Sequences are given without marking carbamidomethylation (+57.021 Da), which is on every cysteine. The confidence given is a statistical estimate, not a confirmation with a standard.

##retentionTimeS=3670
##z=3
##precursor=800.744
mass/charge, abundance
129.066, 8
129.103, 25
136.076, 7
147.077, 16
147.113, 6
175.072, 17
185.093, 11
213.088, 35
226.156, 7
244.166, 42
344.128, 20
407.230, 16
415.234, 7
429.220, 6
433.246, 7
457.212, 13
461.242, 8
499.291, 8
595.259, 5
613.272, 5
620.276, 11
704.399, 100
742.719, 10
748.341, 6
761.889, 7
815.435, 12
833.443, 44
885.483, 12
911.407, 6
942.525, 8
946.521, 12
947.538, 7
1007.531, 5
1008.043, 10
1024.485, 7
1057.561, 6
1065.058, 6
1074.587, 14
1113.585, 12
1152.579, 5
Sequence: SSPDMLYQYLKQIEPSLYPK, 99%
Chemical formula: C111H170N24O33S
Theoretical neutral mass: 2399.2083 Da
Matched intensity: 83%
Cleavages seen: 10 of 19
Protein match: RNA polymerase II-associated protein 3 (RPAP3, Q9H6T3)
Position in protein: 561-580
Protein's organism: Homo sapiens
Fragment annotation: y1 (147.113) | y2 (244.166) | y3 (407.230) | y6 (704.399) | y7 (833.443) | y8 (946.521) | y9 (1074.587) | y14^2+ (885.483) | y17^2+ (1065.058) | y18^2+ (1113.585) | b2 (175.072) | y1-18 (129.103) | y2-18 (226.156) | y7-18 (815.435) | y9-17 (1057.561) | b6-18 (613.272) | a2 (147.077) | int SP (185.093) | int PD (213.088) | int PDM (344.128) | int PDML (457.212) | int PSLY (461.242) | int KQIE (499.291) | int PDMLY (620.276) | int PDMLYQ (748.341) | Imm-Y (136.076)

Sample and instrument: Taxon: Homo sapiens. Peptides were produced with trypsin as the protease. Fragment ions were generated by HCD.